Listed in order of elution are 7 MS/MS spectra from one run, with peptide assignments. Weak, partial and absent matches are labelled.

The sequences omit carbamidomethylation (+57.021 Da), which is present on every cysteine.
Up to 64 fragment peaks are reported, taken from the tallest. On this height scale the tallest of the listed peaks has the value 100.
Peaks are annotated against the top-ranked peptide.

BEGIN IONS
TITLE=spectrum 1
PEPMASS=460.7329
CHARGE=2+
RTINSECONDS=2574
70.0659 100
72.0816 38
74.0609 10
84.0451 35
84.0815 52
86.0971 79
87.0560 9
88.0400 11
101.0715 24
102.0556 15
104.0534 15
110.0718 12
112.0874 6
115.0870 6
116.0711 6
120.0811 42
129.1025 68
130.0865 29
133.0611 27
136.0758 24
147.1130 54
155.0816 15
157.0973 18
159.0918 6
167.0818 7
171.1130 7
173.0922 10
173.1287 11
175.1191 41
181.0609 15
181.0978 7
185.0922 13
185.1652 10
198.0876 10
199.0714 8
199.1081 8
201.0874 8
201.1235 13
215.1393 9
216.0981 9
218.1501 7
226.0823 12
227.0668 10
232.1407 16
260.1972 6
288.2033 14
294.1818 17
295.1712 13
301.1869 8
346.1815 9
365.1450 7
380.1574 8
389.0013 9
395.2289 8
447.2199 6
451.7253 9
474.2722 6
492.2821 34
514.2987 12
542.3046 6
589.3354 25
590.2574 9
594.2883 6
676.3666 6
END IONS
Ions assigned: 147.1130: y1 +K, 294.1818: y2 +F, 395.2289: y3 +T, 492.2821: y4 +P, 589.3354: y5 +P, 295.1712: y5(2+), 676.3666: y6 +S, 129.1025: y1-H2O, 130.0865: y1-NH3, 474.2722: y4-H2O, 226.0823: b2-H2O, 227.0668: b2-NH3, 101.0715: a1, 216.0981: a2, 70.0659: imm P, 74.0609: imm T, 84.0451: imm Q-NH3, 84.0815: imm K-NH3, 88.0400: imm D, 120.0811: imm F
Suggested sequence: QDSPPTFK picked at isotope +1 - confident, 99%
Precursor neutral mass: 919.451 Da (M+1 peak)

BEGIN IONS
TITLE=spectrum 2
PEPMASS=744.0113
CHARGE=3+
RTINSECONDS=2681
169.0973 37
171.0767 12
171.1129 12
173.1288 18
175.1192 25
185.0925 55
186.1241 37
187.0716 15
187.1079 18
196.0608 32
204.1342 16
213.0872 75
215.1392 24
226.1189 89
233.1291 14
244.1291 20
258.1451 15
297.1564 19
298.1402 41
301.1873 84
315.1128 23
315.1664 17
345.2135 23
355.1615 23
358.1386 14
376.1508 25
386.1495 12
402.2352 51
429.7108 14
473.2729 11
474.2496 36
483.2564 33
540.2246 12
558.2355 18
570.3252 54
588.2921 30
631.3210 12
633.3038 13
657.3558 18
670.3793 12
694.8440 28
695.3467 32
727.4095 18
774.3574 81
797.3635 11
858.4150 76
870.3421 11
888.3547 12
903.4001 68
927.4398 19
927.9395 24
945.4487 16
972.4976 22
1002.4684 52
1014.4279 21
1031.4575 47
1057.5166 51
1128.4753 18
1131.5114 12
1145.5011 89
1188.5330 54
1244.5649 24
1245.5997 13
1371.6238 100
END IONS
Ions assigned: 345.2135: y3 +PTK, 402.2352: y4 +G, 473.2729: y5 +A, 570.3252: y6 +P, 657.3558: y7 +S, 1057.5166: y11, 1371.6238: y14 +PGC, 927.4398: y19(2+), 213.0872: b2 +DP, 376.1508: b3 +Y, 358.1386: b3-H2O, 185.0925: a2, 226.1189: internal PAG, 297.1564: internal EGK-H2O, 298.1402: internal PAE, 315.1128: internal PGC, 315.1664: internal EGK, 355.1615: internal PAEG, 483.2564: internal PAEGK, 927.9395: y19(2+) iso1
Suggested sequence: DPYPAEGKPGCPSESSPAGPTK picked at isotope +1 - probable, 90%
Precursor neutral mass: 2229.012 Da (M+1 peak)

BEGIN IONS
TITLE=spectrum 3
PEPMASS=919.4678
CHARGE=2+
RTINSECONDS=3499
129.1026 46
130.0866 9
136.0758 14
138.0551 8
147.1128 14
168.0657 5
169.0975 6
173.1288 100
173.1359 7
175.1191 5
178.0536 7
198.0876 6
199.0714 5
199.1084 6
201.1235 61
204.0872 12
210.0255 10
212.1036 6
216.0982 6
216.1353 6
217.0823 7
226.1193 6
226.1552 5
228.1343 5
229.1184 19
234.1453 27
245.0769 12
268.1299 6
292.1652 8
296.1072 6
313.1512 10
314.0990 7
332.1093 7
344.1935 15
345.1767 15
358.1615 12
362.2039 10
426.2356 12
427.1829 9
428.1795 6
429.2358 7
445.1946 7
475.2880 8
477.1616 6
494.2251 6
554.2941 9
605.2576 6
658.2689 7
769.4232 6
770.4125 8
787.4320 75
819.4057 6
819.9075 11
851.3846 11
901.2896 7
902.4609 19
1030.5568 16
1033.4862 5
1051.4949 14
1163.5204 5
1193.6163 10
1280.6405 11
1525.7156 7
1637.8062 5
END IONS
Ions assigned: 147.1128: y1 +K, 234.1453: y2 +S, 362.2039: y3 +Q, 475.2880: y4 +L, 787.4320: y7 +PTN, 902.4609: y8 +D, 1030.5568: y9 +K, 1193.6163: y10 +Y, 1280.6405: y11 +S, 1637.8062: y14 +LDE, 819.4057: y14(2+), 201.1235: b2 +TV, 429.2358: b4 +LD, 1051.4949: b9, 129.1026: y1-H2O, 130.0866: y1-NH3, 216.1353: y2-H2O, 344.1935: y3-H2O, 345.1767: y3-NH3, 769.4232: y7-H2O, 770.4125: y7-NH3, 1033.4862: b9-H2O, 173.1288: a2, 198.0876: internal TN-H2O, 199.0714: internal ES-H2O, 199.1084: internal PT, 216.0982: internal TN, 217.0823: internal ES, 228.1343: internal NL, 229.1184: internal LD, 245.0769: internal DE, 292.1652: internal YK, 313.1512: internal PTN, 314.0990: internal DES-H2O, 332.1093: internal DES, 358.1615: internal LDE, 426.2356: internal PTNL, 428.1795: internal DPTN, 445.1946: internal LDES, 494.2251: internal SYKD, 554.2941: internal PTNLQ, 136.0758: imm Y, 819.9075: y14(2+) iso1
Suggested sequence: TVLDESYKDPTNLQSK - confident, 99%
Precursor neutral mass: 1836.921 Da

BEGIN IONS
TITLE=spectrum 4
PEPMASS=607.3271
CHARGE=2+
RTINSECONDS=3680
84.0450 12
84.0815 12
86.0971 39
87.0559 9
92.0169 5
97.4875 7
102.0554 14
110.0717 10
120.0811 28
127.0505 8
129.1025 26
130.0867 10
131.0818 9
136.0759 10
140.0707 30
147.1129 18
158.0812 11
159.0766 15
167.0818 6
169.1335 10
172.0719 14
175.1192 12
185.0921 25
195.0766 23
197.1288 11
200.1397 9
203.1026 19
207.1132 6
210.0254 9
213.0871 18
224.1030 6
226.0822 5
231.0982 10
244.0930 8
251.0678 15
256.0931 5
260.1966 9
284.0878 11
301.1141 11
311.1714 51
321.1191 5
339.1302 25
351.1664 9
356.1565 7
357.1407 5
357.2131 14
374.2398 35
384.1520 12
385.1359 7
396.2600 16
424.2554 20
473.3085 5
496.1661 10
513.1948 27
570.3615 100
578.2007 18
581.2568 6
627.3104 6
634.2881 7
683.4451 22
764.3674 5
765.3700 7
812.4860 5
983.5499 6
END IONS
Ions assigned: 147.1129: y1 +K, 260.1966: y2 +L, 374.2398: y3 +N, 473.3085: y4 +V, 570.3615: y5 +P, 683.4451: y6 +L, 812.4860: y7 +E, 983.5499: y9 +GN, 231.0982: b2 +ET, 129.1025: y1-H2O, 130.0867: y1-NH3, 357.2131: y3-NH3, 213.0871: b2-H2O, 384.1520: b4-H2O, 385.1359: b4-NH3, 513.1948: b5-H2O, 102.0554: a1, 203.1026: a2, 301.1141: internal GNE, 311.1714: internal PVN, 424.2554: internal LPVN, 84.0450: imm E-H2O, 84.0815: imm K-NH3, 86.0971: imm L/I, 87.0559: imm N
Suggested sequence: ETGNELPVNLK - confident, 99%
Precursor neutral mass: 1212.640 Da

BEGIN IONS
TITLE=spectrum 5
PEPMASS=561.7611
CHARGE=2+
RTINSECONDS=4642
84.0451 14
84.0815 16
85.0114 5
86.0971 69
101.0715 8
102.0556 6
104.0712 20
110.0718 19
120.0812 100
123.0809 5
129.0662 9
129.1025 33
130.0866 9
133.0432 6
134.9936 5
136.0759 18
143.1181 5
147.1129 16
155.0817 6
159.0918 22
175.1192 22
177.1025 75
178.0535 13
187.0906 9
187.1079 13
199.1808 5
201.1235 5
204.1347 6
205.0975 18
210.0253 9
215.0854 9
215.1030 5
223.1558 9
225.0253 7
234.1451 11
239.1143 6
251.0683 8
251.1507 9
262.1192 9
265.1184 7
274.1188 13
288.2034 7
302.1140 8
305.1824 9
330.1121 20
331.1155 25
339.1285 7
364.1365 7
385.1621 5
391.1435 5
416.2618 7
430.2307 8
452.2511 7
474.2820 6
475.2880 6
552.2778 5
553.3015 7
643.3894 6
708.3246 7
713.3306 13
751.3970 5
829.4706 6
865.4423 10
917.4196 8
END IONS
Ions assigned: 147.1129: y1 +K, 234.1451: y2 +S, 305.1824: y3 +A, 452.2511: y4 +F, 553.3015: y5 +T, 713.3306: y6 +C, 917.4196: y8 +GF, 205.0975: b2 +GF, 262.1192: b3 +G, 129.1025: y1-H2O, 130.0866: y1-NH3, 177.1025: a2, 84.0815: imm K-NH3, 120.0812: imm F, 133.0432: imm C(cam)
Suggested sequence: GFGFCTFASK picked at isotope +1 - confident, 99%
Precursor neutral mass: 1121.508 Da (M+1 peak)

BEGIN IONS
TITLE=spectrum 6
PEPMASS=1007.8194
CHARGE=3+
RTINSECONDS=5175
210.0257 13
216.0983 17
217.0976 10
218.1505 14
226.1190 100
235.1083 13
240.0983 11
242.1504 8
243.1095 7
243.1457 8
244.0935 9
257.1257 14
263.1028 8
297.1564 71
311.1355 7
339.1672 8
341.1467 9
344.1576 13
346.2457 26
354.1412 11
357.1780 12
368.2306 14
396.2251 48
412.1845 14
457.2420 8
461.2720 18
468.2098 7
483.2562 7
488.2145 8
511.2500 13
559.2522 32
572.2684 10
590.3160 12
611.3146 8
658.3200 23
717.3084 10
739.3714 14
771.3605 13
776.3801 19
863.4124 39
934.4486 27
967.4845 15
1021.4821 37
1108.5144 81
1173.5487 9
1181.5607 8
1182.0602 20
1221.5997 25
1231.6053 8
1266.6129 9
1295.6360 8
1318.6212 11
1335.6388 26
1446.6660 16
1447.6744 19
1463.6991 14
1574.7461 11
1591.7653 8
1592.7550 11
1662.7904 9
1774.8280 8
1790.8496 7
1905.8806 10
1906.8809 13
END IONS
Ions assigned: 218.1505: y2 +AK, 346.2457: y3 +K, 461.2720: y4 +D, 590.3160: y5 +E, 776.3801: y7 +GE, 863.4124: y8 +S, 934.4486: y9 +A, 1021.4821: y10 +S, 511.2500: y10(2+), 1108.5144: y11 +S, 1221.5997: y12 +L, 263.1028: b2 +FD, 488.2145: b4 +PQ, 235.1083: a2, 216.0983: internal ASG, 341.1467: internal DPQ, 344.1576: internal SQQ, 357.1780: internal QLD, 457.2420: internal SQQL
Suggested sequence: FDPQVVSQQLDQAQQSLSSASGEEDKAK picked at isotope +1 - unlikely, 30%; else FDPQVVSQQLDQAQ(+0.98)QSLSSASGEEDKAK - unlikely, 15%; else FDPQVVSQ(+0.98)QLDQAQQSLSSASGEEDKAK - unlikely, 10%; else FDPQVVSQQLDQ(+0.98)AQQSLSSASGEEDKAK - unlikely, 10%
Deamidation and a 13C precursor both add about 1 Da.
Precursor neutral mass: 3020.436 Da (M+1 peak)

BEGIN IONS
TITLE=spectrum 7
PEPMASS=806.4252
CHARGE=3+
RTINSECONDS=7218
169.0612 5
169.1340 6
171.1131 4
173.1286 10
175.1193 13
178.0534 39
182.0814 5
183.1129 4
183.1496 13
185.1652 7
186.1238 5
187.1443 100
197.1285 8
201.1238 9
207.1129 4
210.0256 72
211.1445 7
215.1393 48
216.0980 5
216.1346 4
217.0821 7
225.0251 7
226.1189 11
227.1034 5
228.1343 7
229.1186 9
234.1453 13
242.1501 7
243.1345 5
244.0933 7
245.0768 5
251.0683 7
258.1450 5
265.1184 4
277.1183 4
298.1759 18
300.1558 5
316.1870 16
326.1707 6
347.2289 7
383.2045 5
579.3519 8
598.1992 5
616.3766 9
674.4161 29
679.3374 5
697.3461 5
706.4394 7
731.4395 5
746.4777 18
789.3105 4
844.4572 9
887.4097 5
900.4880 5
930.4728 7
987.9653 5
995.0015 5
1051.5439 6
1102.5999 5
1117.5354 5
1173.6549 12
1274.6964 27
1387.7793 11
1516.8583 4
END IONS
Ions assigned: 234.1453: y2 +SK, 347.2289: y3 +I, 731.4395: y6 +RDI, 1173.6549: y10, 1274.6964: y11 +T, 1387.7793: y12 +L, 930.4728: y17(2+), 995.0015: y18(2+) +E, 1051.5439: y19(2+) +I, 215.1393: b2 +TI, 316.1870: b3 +T, 216.1346: y2-H2O, 197.1285: b2-H2O, 298.1759: b3-H2O, 187.1443: a2, 173.1286: internal IS-CO, 183.1129: internal IS-H2O, 201.1238: internal IS, 216.0980: internal N(+0.98)Q-CO, 229.1186: internal DI, 242.1501: internal QL, 243.1345: internal IE, 244.0933: internal N(+0.98)Q, 300.1558: internal IEG
Suggested sequence: TITIEGDGN(+0.98)QLTAEELRDIISK - possible, 60%; else TITIEGDGNQ(+0.98)LTAEELRDIISK - unlikely, 25%
The fragments leave the site open.
Precursor neutral mass: 2416.254 Da

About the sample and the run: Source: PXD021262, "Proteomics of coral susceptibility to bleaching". Sample conditions: organism: Montipora capitata; material: coral tissue and skeletal matrix. Enzyme used for proteolysis: trypsin. Instrument: Q Exactive, HCD.